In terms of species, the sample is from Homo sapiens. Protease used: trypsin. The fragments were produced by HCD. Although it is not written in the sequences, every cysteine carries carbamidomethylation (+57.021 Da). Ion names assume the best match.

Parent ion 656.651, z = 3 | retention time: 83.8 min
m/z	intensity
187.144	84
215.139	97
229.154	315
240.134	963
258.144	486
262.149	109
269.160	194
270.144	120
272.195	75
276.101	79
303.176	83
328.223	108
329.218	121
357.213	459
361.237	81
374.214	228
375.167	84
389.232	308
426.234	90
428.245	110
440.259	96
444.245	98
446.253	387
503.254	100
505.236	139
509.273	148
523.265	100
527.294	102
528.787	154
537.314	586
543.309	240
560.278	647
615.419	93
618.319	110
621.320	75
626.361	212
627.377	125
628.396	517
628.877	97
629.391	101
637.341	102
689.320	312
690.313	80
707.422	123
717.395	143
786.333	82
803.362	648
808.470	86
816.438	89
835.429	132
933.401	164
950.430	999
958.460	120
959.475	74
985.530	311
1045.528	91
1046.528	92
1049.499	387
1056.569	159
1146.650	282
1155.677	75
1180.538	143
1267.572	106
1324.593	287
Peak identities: 303.176 [y2]; 374.214 [y3]; 503.254 [y4]; 560.278 [y5]; 689.320 [y6]; 803.362 [y7]; 950.430 [y8]; 1049.499 [y9]; 1180.538 [y10]; 1267.572 [y11]; 1324.593 [y12]; 258.144 [b2]; 357.213 [b3]; 444.245 [b4]; 786.333 [y7-NH3]; 933.401 [y8-NH3]; 240.134 [b2-H2O]; 426.234 [b4-H2O]; 329.218 [a3]; 276.101 [internal-GSM]; 375.167 [internal-VGSM]
Peptide: [Carbamyl]-TLVSTVGSMVFNEGEAQR, high, 99%
Elemental formula: C82H134N24O30S
Matched intensity: 49%
Bonds covered: 14 of 17
Species: Homo sapiens
Observed mass: 1966.931 Da